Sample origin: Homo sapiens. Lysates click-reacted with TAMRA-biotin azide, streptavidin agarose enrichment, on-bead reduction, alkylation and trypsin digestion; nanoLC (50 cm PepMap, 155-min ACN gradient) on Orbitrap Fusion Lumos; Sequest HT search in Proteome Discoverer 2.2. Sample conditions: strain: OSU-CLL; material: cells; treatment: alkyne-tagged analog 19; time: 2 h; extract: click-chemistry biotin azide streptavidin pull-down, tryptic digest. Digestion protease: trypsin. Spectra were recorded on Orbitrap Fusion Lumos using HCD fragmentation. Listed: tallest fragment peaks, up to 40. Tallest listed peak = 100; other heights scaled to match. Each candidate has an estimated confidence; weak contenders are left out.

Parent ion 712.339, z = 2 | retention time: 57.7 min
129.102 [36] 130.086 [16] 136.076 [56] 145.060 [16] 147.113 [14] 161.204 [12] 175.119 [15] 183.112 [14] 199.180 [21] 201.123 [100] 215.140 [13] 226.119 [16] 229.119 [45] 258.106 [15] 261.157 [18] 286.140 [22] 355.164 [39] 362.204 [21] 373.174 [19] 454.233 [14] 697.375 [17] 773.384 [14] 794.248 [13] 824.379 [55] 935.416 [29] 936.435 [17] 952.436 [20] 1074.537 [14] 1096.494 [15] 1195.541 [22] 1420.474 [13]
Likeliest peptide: DLGSVQGFEETNK 0.99
PTMs: none | Chemical formula: C60H94N16O24 | Explained intensity: 62% | Bond coverage: 8 of 12 | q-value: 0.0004 | Source protein: Zinc finger CCCH domain-containing protein 13 (ZC3H13, Q5T200) | Location: 1420-1432
Peak labels: 147.113 is y1 | 261.157 is y2 | 362.204 is y3 | 824.379 is y7 | 952.436 is y8 | 229.119 is b2 | 286.140 is b3 | 373.174 is b4 | 129.102 is y1-H2O | 130.086 is y1-NH3 | 935.416 is y8-NH3 | 355.164 is b4-H2O | 454.233 is b5-H2O | 201.123 is a2 | 145.060 is int. GS